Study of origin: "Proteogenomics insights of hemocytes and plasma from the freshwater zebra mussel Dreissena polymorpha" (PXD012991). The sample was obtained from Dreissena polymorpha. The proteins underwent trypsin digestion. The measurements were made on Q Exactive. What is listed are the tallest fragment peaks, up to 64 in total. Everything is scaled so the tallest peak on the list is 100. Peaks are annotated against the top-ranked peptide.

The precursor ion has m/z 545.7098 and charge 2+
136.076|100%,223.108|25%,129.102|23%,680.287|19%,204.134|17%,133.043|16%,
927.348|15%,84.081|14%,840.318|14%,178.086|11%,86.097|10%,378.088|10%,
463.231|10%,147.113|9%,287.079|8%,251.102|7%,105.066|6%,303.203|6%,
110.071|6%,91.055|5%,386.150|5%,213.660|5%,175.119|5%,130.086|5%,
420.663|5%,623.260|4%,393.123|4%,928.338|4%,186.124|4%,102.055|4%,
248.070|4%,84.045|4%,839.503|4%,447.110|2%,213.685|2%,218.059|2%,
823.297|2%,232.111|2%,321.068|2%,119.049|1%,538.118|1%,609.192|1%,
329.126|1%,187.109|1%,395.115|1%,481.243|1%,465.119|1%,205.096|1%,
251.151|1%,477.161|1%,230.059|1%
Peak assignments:
84.08	immonium K-NH3
129.10	y1-H2O+
130.09	y1-NH3+
133.04	immonium C(cam)
136.08	immonium Y
147.11	y1+
186.12	y2-H2O+
187.11	y2-NH3+
204.13	y2+
218.06	internal-C[Carbamidomethyl]G
223.11	a2+
230.06	internal-SC[Carbamidomethyl]-H2O
248.07	internal-SC[Carbamidomethyl]
251.10	b2+
303.20	y3+
321.07	internal-C[Carbamidomethyl]C[Carbamidomethyl]
378.09	internal-C[Carbamidomethyl]GC[Carbamidomethyl]
393.12	b3-H2O+
420.66	y7++
463.23	y4+
465.12	internal-SC[Carbamidomethyl]GC[Carbamidomethyl]
477.16	internal-GC[Carbamidomethyl]C[Carbamidomethyl]V
538.12	internal-C[Carbamidomethyl]GC[Carbamidomethyl]C[Carbamidomethyl]
623.26	y5+
680.29	y6+
823.30	y7-NH3+
840.32	y7+
927.35	y8+
Possible peptides:
1. YSC[Carbamidomethyl]GC[Carbamidomethyl]C[Carbamidomethyl]VGK (prob. 0.99)
Elemental formula: C42H67N13O15S3 | Matched intensity: 78% | Bond coverage: 8 of 8 | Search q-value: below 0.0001 | Protein match: DUF4773 domain-containing protein (DPMN_181113, A0A9D4DBQ6) | Position in protein: 104-112 | Organism: Dreissena polymorpha | Precursor neutral mass: 1089.405 Da